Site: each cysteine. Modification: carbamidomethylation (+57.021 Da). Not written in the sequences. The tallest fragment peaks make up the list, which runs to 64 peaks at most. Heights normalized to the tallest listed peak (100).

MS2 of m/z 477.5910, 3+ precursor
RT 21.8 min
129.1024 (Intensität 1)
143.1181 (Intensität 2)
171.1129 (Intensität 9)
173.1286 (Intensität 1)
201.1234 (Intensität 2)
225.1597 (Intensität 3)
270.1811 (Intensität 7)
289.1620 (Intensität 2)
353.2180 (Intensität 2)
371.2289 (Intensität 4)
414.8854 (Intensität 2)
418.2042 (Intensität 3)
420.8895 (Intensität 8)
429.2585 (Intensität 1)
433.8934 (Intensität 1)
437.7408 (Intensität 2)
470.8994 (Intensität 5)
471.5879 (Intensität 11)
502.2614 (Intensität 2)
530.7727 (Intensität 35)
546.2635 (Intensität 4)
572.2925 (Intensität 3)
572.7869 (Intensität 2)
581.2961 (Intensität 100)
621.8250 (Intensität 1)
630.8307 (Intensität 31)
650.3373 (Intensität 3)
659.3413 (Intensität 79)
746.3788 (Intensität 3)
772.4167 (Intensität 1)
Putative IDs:
- LGVTGEKSLQENR - confident
Calculated mass: 1429.7525 Da
Error: -0.9 ppm
Intensity explained: 96%
Precursor neutral mass: 1429.751 Da
Stretches of unproven order: L1-G2, N12-R13
Peak assignments: 143.12 (a2), 171.11 (b2), 173.13 (int VT-CO), 201.12 (int VT), 270.18 (b3), 289.16 (y2), 353.22 (b4-H2O), 371.23 (b4), 418.20 (y3), 420.89 (y11 3+), 437.74 (y7 2+), 471.59 (prec-H2O 3+), 502.26 (y8 2+), 530.77 (y9 2+), 546.26 (y4), 572.29 (y10-H2O 2+), 572.79 (y10-NH3 2+), 581.30 (y10 2+), 621.83 (y11-H2O 2+), 630.83 (y11 2+), 650.34 (y12-H2O 2+), 659.34 (y5), 746.38 (y6), 772.42 (b8)

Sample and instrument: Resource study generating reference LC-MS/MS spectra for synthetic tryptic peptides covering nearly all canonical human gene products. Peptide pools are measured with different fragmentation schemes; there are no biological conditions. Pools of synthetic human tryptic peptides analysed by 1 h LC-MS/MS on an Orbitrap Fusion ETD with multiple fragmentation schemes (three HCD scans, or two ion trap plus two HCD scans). Sample conditions: run type: standard. Fragmentation = HCD. Sample: chemically synthesised peptides.